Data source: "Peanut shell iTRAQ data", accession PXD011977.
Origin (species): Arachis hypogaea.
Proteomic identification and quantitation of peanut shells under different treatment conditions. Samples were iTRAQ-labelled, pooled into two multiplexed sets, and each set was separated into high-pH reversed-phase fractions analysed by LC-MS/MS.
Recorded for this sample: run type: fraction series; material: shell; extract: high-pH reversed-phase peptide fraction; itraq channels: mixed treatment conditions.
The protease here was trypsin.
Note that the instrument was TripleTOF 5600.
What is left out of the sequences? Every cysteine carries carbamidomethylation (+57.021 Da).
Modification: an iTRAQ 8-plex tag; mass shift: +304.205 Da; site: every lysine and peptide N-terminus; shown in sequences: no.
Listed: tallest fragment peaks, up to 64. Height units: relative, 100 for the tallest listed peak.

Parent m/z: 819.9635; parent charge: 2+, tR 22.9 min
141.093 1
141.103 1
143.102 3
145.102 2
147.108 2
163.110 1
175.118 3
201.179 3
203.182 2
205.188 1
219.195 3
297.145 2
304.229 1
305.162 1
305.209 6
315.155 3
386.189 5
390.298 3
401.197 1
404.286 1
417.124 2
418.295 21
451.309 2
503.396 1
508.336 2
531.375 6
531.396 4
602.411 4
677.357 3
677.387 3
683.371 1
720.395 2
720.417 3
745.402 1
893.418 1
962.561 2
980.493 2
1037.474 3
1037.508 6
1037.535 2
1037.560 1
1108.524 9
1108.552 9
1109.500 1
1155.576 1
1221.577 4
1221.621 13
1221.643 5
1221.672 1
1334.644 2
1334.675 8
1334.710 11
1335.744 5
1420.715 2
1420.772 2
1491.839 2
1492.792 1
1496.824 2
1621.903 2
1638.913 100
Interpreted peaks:
175.118 y(1)
980.493 y(10)
1037.508 y(11)
1108.552 y(12)
1221.621 y(13)
418.295 b(1)
531.375 b(2)
602.411 b(3)
962.561 b(7)
305.162 y(2)-NH3
390.298 a(1)
503.396 a(2)
1638.913 prec
Putative IDs:
  LIAGSSEGGAAVFR [0.90]
Mods: only the fixed ones
Calculated mass: 1637.9044 Da
Precursor error: +4.9 ppm
Share of listed intensity explained: 57%
Cleavages seen: 6 of 13
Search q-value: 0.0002
Measured neutral mass: 1637.912 Da